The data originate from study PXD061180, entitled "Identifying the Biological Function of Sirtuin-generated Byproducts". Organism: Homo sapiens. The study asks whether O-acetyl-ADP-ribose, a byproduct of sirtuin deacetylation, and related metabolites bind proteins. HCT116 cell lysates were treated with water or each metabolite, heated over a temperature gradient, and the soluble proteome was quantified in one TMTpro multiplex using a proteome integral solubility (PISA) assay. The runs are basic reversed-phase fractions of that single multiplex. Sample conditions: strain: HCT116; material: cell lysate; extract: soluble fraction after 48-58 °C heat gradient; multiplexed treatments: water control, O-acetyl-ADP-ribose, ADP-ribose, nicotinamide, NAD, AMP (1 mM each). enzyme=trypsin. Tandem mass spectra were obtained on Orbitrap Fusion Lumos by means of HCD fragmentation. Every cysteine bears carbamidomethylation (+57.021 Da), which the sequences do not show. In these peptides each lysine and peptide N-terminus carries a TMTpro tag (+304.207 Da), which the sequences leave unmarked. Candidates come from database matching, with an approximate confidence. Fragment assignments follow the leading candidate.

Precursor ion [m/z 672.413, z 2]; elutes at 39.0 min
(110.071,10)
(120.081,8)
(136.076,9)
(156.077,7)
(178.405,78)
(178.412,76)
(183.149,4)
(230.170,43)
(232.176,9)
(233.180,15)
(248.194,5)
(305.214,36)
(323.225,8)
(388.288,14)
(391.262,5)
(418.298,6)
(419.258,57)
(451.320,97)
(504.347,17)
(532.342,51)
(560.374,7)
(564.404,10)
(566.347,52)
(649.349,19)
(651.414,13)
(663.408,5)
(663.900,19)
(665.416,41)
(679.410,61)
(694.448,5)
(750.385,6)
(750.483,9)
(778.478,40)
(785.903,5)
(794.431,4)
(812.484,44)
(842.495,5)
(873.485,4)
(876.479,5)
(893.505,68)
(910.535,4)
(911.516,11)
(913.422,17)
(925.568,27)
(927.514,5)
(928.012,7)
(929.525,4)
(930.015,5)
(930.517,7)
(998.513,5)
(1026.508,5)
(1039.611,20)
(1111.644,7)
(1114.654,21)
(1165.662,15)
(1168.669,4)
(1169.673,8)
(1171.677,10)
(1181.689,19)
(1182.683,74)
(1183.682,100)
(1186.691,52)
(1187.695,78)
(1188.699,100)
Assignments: 451.32 is y1 +K, 566.35 is y2 +D, 665.42 is y3 +V, 812.48 is y4 +F, 532.34 is b3 +GAV, 679.41 is b4 +F, 778.48 is b5 +V, 893.51 is b6 +D, 504.35 is a3, 651.41 is a4, 750.48 is a5, 663.41 is p-H2O++, 663.90 is p-NH3++, 120.08 is F immonium, 305.21 is tag ion
Likeliest peptide: GAVFVDK - 0.80
Measured neutral mass: 1342.811 Da